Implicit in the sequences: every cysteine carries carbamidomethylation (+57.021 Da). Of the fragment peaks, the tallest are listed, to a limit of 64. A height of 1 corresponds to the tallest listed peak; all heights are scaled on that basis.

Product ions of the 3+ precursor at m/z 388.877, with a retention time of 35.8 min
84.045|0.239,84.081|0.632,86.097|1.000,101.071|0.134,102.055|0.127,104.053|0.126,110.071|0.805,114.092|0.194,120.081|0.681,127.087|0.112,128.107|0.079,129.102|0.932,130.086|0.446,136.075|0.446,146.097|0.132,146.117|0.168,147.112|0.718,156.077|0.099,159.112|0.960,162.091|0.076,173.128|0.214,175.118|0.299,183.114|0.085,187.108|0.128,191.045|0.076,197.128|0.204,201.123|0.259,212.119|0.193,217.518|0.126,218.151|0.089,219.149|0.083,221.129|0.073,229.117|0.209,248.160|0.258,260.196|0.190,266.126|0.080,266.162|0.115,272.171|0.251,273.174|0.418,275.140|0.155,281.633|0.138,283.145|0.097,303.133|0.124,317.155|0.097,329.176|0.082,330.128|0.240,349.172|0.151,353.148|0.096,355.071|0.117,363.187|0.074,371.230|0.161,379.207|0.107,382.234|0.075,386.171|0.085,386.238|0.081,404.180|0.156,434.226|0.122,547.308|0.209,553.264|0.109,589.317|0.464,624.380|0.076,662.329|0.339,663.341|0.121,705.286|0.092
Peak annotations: -
Putative peptide: no reliable match
Measured neutral mass: 1163.609 Da

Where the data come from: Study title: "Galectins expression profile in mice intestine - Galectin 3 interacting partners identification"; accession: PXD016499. Taxon: Mus musculus. The sample: strain: C57BL/6; material: jejunum enterocytes. Protease for the digest: trypsin. Fragment ions were generated by HCD.